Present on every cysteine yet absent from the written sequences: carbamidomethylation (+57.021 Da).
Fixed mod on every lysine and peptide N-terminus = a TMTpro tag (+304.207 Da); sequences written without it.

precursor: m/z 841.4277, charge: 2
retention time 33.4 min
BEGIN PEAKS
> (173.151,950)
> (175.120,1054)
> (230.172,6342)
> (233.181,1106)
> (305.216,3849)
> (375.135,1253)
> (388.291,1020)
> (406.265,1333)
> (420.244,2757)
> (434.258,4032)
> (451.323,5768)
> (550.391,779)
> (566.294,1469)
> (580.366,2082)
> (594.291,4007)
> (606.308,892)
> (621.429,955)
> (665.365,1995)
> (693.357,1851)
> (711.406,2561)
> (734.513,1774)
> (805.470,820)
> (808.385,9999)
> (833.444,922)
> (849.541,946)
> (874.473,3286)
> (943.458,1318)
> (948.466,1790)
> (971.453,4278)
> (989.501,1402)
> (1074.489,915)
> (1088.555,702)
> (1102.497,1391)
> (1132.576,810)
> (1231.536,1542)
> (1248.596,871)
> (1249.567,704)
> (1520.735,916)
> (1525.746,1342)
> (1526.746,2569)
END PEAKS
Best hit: ECVDYMEK (prob. 99%)
Modifications: only the fixed ones
Elemental formula: C60[13C]14H118N12[15N]4O23S2
Calculated mass: 1680.8348 Da
Precursor error: +3.6 ppm
Explained intensity: 65%
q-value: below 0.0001
Organism: Mus musculus
Precursor neutral mass: 1680.841 Da
Stretches of unproven order: none
Ions assigned:
BEGIN PEAKS
> (173.151,950) (none)
> (175.120,1054) (none)
> (230.172,6342) (none)
> (233.181,1106) (none)
> (305.216,3849) (tag ion)
> (375.135,1253) (int CVD)
> (388.291,1020) (none)
> (406.265,1333) (a1)
> (420.244,2757) (none)
> (434.258,4032) (b1)
> (451.323,5768) (y1)
> (550.391,779) (none)
> (566.294,1469) (a2)
> (580.366,2082) (y2)
> (594.291,4007) (b2)
> (606.308,892) (none)
> (621.429,955) (none)
> (665.365,1995) (a3)
> (693.357,1851) (b3)
> (711.406,2561) (y3)
> (734.513,1774) (none)
> (805.470,820) (none)
> (808.385,9999) (b4)
> (833.444,922) (none)
> (849.541,946) (none)
> (874.473,3286) (y4)
> (943.458,1318) (a5)
> (948.466,1790) (none)
> (971.453,4278) (b5)
> (989.501,1402) (y5)
> (1074.489,915) (none)
> (1088.555,702) (y6)
> (1102.497,1391) (b6)
> (1132.576,810) (none)
> (1231.536,1542) (b7)
> (1248.596,871) (y7)
> (1249.567,704) (none)
> (1520.735,916) (none)
> (1525.746,1342) (none)
> (1526.746,2569) (none)
END PEAKS

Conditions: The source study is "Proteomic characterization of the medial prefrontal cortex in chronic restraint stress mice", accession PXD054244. The sample comes from Mus musculus. Experimental condition: material: medial prefrontal cortex. The peptides result from digestion with trypsin. Measured on Orbitrap Fusion Lumos.